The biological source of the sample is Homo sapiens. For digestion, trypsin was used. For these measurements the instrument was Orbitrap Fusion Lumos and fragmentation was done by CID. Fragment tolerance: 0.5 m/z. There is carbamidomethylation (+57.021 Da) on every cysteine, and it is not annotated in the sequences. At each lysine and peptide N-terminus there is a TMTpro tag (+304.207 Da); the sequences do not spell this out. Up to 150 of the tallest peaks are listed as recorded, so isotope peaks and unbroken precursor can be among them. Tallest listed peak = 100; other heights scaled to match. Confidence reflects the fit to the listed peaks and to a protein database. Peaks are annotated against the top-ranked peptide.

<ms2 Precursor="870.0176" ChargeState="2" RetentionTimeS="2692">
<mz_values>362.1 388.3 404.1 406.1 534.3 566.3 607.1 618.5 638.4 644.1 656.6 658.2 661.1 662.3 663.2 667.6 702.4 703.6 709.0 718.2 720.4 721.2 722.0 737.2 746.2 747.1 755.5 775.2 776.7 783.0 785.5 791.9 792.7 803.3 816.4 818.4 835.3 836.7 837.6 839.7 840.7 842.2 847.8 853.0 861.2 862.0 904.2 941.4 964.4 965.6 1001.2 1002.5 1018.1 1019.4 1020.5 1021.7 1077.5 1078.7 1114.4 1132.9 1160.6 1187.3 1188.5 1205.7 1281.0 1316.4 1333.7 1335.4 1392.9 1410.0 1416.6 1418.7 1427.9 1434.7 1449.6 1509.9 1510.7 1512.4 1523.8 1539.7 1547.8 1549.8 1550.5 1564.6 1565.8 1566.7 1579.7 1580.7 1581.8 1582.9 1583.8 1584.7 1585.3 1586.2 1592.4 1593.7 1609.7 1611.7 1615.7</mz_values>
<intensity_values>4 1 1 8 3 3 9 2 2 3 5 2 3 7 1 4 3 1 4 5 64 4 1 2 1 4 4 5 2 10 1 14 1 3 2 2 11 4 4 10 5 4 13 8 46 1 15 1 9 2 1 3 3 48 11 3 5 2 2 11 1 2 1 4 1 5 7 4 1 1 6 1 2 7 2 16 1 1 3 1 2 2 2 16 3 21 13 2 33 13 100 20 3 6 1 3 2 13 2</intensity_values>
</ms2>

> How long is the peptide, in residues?
Peptide length = 9 residues.

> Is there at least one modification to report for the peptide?
Negative.

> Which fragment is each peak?
y3 (720.4) | b6 (1019.4) | parent-H2O²⁺ (861.2) | b8 (1564.6) | b5 (904.2) | y4 (835.3) | b6 isotope (1020.5) | b8²⁺ (783.0) | y5 (964.4) | y2 (607.1) | b1 (406.1) | b3 (662.3) | y8 (1333.7) | b4 (775.2) | y6 (1077.5) | y7 (1205.7) | b8 isotope (1565.8) | b2 (534.3) | b6-NH3 (1002.5) | y3-H2O (702.4) | y4-NH3 (818.4) | y5 isotope (965.6) | b7-H2O (1114.4) | b8-NH3 (1547.8) | y6 isotope (1078.7) | b3 isotope (663.2)

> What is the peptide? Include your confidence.
TQQLEDLKR [0.99]

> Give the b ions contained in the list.
b1, b2, b3, b4, b5, b6 and b8.

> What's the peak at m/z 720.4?
m/z 720.4 is y3: the last 3 residues (LKR), charge 1+.

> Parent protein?
Myosin-7 (MYH7, P12883), residues 1309 to 1317.

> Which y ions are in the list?
y2, y3, y4, y5, y6, y7 and y8.